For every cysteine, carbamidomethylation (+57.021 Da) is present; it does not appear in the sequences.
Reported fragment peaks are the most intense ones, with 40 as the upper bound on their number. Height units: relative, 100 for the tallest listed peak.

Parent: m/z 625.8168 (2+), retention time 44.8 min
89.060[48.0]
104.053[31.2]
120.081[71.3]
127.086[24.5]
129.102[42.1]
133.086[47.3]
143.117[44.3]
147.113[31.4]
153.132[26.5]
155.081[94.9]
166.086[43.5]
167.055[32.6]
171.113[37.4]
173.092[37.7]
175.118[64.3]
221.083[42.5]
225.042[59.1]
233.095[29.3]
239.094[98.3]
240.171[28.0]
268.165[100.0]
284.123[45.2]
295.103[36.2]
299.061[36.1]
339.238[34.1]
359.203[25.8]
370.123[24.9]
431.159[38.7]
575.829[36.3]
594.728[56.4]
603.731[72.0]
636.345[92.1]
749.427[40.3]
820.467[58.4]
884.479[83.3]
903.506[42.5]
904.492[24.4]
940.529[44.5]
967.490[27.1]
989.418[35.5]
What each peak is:
ion	m/z
y1	175.118
y6	636.345
y7	749.427
y8	820.467
b2	284.123
b3	431.159
y9-64	903.506
imm(M)	104.053
imm(F)	120.081
Best candidate: [Delta:H(2)C(2)]-EQM[Oxidation]AISGGFIR
Certainty: 0.90
Other candidates: none close
Calculated mass: 1249.6125 Da; Mass error: +5.2 ppm; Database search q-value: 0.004; Taxon: Mus musculus; Observed mass: 1249.619 Da; Residues the ladder does not order: E1-Q2, S6-I10

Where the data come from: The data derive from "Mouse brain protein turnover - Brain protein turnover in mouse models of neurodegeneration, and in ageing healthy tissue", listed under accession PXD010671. This one is from Mus musculus. Sample conditions: medium: heavy lysine (13C6-lysine) diet. Proteolysis was carried out with trypsin. These are HCD spectra acquired on Q Exactive.